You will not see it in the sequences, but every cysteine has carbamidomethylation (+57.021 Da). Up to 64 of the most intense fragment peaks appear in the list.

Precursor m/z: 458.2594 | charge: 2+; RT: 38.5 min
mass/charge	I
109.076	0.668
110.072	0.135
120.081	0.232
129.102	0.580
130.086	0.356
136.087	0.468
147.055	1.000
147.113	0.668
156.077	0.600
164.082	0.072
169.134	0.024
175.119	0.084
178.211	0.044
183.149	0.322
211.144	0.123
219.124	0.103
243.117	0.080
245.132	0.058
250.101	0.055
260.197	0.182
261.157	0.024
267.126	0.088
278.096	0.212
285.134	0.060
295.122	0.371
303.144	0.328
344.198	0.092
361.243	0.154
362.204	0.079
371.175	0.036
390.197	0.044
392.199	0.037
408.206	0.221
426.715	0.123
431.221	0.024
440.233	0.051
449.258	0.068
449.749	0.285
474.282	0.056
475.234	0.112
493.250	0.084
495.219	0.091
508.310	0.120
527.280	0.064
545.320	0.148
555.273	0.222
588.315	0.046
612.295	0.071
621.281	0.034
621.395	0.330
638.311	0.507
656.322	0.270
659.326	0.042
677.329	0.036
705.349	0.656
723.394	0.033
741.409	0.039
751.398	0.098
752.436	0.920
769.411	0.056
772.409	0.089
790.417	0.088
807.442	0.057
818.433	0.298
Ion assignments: imm(H) (110.072), imm(F) (120.081), y1-H2O+ (129.102), y1-NH3+ (130.086), a1+ (136.087), y1+ (147.113), b1+ (164.082), ML internal (245.132), y2+ (260.197), LF internal (261.157), a2+ (267.126), b2+ (295.122), LFT-H2O internal (344.198), y3+ (361.243), LFT internal (362.204), b3-H2O+ (390.197), MLF internal (392.199), b3+ (408.206), prec-H2O++ (449.258), prec-NH3++ (449.749), MLFT internal (493.250), y4+ (508.310), a4+ (527.280), b4+ (555.273), y5+ (621.395), b5-H2O+ (638.311), b5+ (656.322), a6+ (741.409), b6-H2O+ (751.398), y6+ (752.436), b6+ (769.411)
Putative peptide: [Delta:H(2)C(2)]-HMLFTIK, moderate, 70%; else other, very low, 30%

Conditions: Sample details: run type: standard; material: synthetic tryptic peptide pool. Spectra were acquired by HCD fragmentation; the instrument was Orbitrap Fusion ETD. Material: synthetic peptides.